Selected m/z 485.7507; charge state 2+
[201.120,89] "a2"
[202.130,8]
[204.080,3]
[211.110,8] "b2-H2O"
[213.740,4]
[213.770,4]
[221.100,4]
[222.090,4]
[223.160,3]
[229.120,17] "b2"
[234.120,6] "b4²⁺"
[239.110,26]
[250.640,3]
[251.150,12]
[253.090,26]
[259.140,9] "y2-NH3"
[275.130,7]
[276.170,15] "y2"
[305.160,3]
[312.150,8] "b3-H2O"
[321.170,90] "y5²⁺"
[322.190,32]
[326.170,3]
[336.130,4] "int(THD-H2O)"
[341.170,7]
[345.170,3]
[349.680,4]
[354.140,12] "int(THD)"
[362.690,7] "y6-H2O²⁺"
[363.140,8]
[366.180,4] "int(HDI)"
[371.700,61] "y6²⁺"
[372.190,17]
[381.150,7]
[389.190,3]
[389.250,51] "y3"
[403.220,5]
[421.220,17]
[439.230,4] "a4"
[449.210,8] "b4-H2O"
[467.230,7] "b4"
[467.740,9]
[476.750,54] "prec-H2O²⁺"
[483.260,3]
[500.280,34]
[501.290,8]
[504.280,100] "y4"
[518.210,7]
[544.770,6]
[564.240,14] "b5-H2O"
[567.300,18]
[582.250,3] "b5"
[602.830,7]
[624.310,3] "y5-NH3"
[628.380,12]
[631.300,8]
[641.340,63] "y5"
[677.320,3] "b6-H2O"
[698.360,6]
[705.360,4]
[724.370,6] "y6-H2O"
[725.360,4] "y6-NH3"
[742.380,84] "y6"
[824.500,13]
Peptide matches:
1. EVTHDITR (confidence 98%)
PTMs: none; Chemical formula: C40H67N13O15; Theoretical neutral mass: 969.4880 Da; Precursor error: -1.1 ppm; Bonds covered: 5 of 7; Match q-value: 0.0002; Precursor neutral mass: 969.487 Da; Stretches of unproven order: E1-V2, T7-R8

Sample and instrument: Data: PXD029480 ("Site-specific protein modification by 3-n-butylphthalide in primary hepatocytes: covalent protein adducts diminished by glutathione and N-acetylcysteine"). Species: Rattus norvegicus. Proteolytic enzyme: trypsin. Measured on Q Exactive HF-X.